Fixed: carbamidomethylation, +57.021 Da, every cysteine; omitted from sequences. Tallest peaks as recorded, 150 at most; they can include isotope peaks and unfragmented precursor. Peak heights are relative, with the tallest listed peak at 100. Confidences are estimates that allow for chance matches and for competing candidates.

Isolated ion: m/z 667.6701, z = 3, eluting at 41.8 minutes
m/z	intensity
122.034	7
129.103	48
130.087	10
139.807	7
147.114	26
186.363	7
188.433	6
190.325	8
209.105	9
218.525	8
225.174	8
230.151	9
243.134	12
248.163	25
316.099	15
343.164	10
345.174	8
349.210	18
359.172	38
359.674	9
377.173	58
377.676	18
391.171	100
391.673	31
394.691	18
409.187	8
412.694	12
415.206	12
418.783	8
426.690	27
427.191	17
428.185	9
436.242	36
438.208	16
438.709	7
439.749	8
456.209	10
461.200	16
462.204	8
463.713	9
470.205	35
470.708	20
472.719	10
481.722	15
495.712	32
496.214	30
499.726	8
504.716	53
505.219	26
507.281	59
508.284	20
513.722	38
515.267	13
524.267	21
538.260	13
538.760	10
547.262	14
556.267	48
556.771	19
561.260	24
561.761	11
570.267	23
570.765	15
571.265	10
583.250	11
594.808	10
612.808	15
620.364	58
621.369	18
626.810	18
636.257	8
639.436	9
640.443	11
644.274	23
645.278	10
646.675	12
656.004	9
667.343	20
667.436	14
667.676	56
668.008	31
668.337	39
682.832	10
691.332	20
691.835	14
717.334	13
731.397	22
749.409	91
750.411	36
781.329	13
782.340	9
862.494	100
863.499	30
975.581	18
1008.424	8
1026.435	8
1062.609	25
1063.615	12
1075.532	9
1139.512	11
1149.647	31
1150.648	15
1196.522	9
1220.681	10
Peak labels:
y1 +K	147.11
y2 +T	248.16
y3 +T	349.21
y4 +S	436.24
y5 +A	507.28
y6 +L	620.36
y7 +E	749.41
y8 +L	862.49
y9 +L	975.58
y10 +S	1062.61
y11 +S	1149.65
y12 +A	1220.68
b3 +(-17.03)-QGM(+15.99)	316.10
b6 +KAE	644.27
b7 +H	781.33
b7++	391.17
b8++ +A	426.69
b9++ +S	470.21
b10 +S	1026.44
b10++	513.72
b11 +L	1139.51
b11++	570.27
b12++ +L	626.81
b13++ +E	691.33
y1-H2O	129.10
y1-NH3	130.09
y2-H2O	230.15
y7-H2O	731.40
b7-CH4SO	717.33
b9-H2O++	461.20
b10-H2O	1008.42
b10-H2O++	504.72
b11-H2O++	561.26
prec+++	667.68
int. HA	209.11
int. LE	243.13
int. AEHA	409.19
b7++ isotope	391.67
b8++ isotope	427.19
b9++ isotope	470.71
b10-H2O++ isotope	505.22
y5 isotope	508.28
b11-H2O++ isotope	561.76
b11++ isotope	570.77
b11++ 2nd isotope	571.27
y6 isotope	621.37
b6 isotope	645.28
prec+++ isotope	668.01
prec+++ 2nd isotope	668.34
b13++ isotope	691.84
y7 isotope	750.41
y8 isotope	863.50
y10 isotope	1063.62
y11 isotope	1150.65
Rank 1: (-17.03)-QGM(+15.99)KAEHASSLLELASTTK (99%)
Precursor mass error: +0.0 ppm; Explained intensity: 68%; Cleavages seen: 14 of 18; Measured neutral mass: 1999.988 Da; Residues whose order the peaks leave open: Q1-M3, K4-E6

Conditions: Proteins were cut into peptides with trypsin. Run on Orbitrap Exploris 480, fragmented with HCD.